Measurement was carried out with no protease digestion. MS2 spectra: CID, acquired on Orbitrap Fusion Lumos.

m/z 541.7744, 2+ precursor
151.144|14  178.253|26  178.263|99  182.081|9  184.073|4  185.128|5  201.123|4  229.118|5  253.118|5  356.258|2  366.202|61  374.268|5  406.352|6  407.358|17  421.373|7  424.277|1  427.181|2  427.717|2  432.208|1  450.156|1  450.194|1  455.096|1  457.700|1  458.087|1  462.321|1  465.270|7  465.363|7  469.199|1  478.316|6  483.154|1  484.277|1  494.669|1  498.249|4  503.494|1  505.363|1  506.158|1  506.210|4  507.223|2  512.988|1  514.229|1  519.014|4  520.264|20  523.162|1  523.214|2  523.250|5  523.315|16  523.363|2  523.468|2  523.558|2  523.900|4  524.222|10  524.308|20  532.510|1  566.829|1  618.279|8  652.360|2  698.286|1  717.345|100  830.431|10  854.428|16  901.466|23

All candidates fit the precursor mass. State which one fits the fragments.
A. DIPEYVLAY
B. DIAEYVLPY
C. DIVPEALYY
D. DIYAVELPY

Answer: A, DIPEYVLAY.

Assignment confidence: high, 99%
Assigned peaks:
y1 182.08
internal-LA 185.13
a2 201.12
b2 229.12
y2 253.12
y3 366.20
y4 465.27
b5 618.28
b6 717.35
b7 830.43
y7 854.43
b8 901.47